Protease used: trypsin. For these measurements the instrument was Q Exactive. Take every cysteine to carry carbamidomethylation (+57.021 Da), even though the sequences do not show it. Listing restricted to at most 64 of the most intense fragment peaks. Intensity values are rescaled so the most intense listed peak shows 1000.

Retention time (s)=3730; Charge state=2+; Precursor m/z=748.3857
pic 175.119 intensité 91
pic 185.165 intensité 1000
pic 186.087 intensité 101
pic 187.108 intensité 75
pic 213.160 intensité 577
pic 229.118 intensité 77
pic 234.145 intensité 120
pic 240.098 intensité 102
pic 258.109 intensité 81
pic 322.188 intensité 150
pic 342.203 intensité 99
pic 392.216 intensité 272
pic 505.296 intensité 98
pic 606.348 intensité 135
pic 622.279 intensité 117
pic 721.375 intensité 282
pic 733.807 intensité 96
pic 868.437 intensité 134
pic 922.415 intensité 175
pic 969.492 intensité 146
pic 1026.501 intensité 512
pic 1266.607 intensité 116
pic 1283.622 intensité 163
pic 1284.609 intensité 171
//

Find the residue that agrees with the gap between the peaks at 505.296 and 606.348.
Gap of 101.052 observed, consistent with residue mass 101.048 for threonine (T).

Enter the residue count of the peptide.
It has 14 residues.

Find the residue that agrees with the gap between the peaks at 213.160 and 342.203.
The gap amounts to 129.043; the matching residue is glutamate (E) at residue mass 129.043.

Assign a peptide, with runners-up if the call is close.
IVEQGTFDTLSASK (almost certain)

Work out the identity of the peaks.
a2 185.165, internal QG 186.087, b2 213.160, internal VE 229.118, y2 234.145, internal EQ-18 240.098, internal EQ 258.109, b3 342.203, y4 392.216, y5 505.296, y6 606.348, y7 721.375, y8 868.437, y9 969.492, y12 1283.622

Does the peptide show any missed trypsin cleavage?
No, none.

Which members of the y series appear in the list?
y2, y4, y5, y6, y7, y8, y9 and y12.